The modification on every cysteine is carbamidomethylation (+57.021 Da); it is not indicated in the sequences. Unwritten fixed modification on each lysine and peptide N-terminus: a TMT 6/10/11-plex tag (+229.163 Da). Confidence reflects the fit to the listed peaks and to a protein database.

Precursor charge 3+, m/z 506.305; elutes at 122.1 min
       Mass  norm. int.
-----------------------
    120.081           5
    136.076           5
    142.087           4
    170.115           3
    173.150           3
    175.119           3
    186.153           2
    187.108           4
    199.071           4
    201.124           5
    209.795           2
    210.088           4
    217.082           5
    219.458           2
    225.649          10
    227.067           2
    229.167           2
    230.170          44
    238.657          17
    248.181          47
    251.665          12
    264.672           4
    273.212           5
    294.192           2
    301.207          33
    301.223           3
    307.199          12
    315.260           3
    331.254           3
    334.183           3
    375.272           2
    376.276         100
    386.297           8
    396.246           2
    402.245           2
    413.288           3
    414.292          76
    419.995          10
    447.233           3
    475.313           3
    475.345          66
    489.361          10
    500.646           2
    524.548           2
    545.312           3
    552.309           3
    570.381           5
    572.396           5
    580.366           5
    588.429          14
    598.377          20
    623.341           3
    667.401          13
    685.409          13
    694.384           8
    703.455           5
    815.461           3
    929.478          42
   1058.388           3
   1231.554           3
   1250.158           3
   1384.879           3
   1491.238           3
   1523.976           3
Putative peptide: ALPSSEDLVK (confident)
Mods: only the fixed ones
Chemical formula: C62[13C]8H119N13[15N]2O21
Monoisotopic mass: 1515.8914 Da
Cleavages seen: 8 of 9
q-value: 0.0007
Protein match: Dynamin-like GTPase OPA1, mitochondrial (OPA1, O60313)
Residues: 155-164
Protein's organism: Homo sapiens
Neutral mass: 1515.893 Da
Order not shown by the fragments: P3-S4
Ions assigned:
- SE-H2O internal, 199.071
- SE internal, 217.082
- tag ion, 230.170
- a1, 273.212
- b1, 301.207
- y1, 376.276
- a2, 386.297
- b2, 414.292
- y2, 475.345
- y8 2+, 552.309
- a4, 570.381
- b4-H2O, 580.366
- y3, 588.429
- b4, 598.377
- b5-H2O, 667.401
- b5, 685.409
- y4, 703.455
- b7, 929.478

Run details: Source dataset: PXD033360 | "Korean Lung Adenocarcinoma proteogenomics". Organism(s): Homo sapiens. Experimental condition: material: lung tissue; clinical group: never-smoker lung adenocarcinoma without EGFR or ALK alteration; extract: tryptic peptides, high-pH reversed-phase fraction, global proteome; fraction: 12. The peptides come from proteins digested with trypsin. How were the spectra acquired? On Q Exactive, using HCD.